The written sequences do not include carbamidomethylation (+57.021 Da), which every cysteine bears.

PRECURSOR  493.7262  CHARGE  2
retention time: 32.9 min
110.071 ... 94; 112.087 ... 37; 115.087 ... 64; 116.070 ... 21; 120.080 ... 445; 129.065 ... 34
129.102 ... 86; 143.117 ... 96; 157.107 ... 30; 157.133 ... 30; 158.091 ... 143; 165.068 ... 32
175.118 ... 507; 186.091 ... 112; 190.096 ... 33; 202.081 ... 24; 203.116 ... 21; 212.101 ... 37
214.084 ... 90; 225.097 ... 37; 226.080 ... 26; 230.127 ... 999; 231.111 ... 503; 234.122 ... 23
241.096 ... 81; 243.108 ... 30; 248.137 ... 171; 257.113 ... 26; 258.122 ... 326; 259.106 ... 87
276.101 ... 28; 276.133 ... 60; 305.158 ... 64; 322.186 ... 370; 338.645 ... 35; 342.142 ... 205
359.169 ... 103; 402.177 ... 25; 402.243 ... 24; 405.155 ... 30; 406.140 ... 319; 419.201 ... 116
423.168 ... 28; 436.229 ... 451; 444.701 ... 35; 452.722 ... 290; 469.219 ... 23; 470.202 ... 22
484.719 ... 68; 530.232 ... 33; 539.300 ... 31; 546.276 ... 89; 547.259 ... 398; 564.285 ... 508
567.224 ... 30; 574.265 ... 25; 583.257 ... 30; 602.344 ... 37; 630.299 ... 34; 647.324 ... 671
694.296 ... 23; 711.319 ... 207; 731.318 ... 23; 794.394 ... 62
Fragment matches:
m/z 175.118: y1+ +R
m/z 322.186: y2+ +F
m/z 436.229: y3+ +N
m/z 564.285: y4+ +Q
m/z 711.319: y5+ +M[+15.9949]
m/z 276.133: b2+ +QF
m/z 423.168: b3+ +M[+15.9949]
m/z 157.107: y1-H2O+
m/z 158.091: y1-NH3+
m/z 305.158: y2-NH3+
m/z 419.201: y3-NH3+
m/z 546.276: y4-H2O+
m/z 547.259: y4-NH3+
m/z 647.324: y5-CH4SO+
m/z 694.296: y5-NH3+
m/z 794.394: y6-CH4SO+
m/z 258.122: b2-H2O+
m/z 259.106: b2-NH3+
m/z 359.169: b3-CH4SO+
m/z 405.155: b3-H2O+
m/z 406.140: b3-NH3+
m/z 248.137: a2+
m/z 484.719: precursor-H2O++
m/z 243.108: int QN
m/z 276.101: int M[+15.9949]Q
m/z 112.087: immonium R-NH3
m/z 120.080: immonium F
Potential peptides:
  QFM[+15.9949]QNFR	0.99
Chemical formula: C43H63N13O12S
Theoretical neutral mass: 985.4440 Da
Precursor error: -6.2 ppm
Residues whose order the peaks leave open: Q1-F2

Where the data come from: The sample analysed here came from Homo sapiens. Proteins were proteolysed with trypsin. The experiment used HCD for fragmentation.